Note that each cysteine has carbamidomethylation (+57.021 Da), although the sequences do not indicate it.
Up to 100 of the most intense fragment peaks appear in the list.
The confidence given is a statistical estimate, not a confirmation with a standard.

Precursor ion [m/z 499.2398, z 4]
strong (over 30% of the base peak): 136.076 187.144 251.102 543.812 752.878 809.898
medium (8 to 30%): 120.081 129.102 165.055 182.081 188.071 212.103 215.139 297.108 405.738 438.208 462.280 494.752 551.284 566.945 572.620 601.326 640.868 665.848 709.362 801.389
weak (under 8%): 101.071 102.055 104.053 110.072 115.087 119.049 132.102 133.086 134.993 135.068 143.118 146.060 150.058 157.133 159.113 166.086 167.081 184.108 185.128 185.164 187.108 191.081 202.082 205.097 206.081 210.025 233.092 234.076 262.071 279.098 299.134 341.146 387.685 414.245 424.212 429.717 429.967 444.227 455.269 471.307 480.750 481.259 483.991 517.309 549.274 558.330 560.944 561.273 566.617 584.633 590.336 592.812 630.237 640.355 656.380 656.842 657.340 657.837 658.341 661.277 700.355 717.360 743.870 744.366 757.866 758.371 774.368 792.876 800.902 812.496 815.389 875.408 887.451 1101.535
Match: DYPNSSEDYIHRIGRTA 99%
PTMs: none
Elemental formula: C85H128N26O30
Theoretical neutral mass: 1992.9290 Da
Share of listed intensity explained: 56%
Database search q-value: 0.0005
Organism: Homo sapiens
Precursor neutral mass: 1992.930 Da
Peptide ends: one end was not made by the enzyme
Order taken from the database: D1-Y2, H11-R12, I13-A17
Fragment annotation:
  251.102 a2+
  136.076 Imm-Y
  809.898 y14++
  752.878 y13++
  543.812 y9++
  601.326 y10++
  212.103 internal PN
  405.738 y7++
  709.362 y12++
  801.389 y14-NH3++
  572.620 y15+++
  665.848 y11++
  462.280 y8++
  279.098 b2+
  110.072 Imm-H
  429.717 y15++++
  429.967 y15++++ 13C
  299.134 internal PNS
  102.055 Imm-E
  184.108 internal PN-CO
  630.237 internal PNSSED
  744.366 y13-NH3++
  800.902 y14-H2O++
  517.309 y5+
  657.837 y11-H2O++ 13C2
  657.340 y11-H2O++ 13C
  700.355 y12-H2O++
  743.870 y13-H2O++
  656.842 y11-H2O++
  592.812 y10-NH3++
  202.082 internal NS
  656.380 y6-NH3+

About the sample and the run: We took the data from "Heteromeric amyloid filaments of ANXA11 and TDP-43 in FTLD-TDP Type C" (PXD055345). Sample organism: Homo sapiens. Sample conditions: material: prefrontal cortex, sarkosyl-insoluble filament extract; clinical group: FTLD-TDP type C; extract: sarkosyl-insoluble, chymotrypsin digest; fraction: 3. The proteins were cleaved with chymotrypsin. The fragmentation method was HCD, and the measurements were made on Q Exactive Plus.